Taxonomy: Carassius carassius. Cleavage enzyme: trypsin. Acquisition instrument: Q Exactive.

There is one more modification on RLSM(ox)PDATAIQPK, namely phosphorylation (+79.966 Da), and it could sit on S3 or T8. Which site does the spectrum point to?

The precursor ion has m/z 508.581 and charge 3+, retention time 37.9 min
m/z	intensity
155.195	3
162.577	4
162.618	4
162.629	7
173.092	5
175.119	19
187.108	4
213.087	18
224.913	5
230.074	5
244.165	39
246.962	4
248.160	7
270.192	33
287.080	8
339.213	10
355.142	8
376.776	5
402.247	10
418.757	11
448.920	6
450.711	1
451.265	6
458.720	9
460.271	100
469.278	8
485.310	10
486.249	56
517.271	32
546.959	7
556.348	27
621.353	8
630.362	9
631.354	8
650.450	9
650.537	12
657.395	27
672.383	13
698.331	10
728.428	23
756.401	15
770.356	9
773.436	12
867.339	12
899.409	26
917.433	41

The evidence from y6 at 657.395, y7 at 728.428 and b7 at 867.339 fits S3 and not T8. The modification is on S3: RLS(ph)M(ox)PDATAIQPK.

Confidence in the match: very high
Fragment assignments: 244.17 y2, 485.31 y4, 556.35 y5, 657.40 y6, 728.43 y7, 270.19 b2, 867.34 b7, 339.21 b3-98, 486.25 b4-98, 698.33 b6-98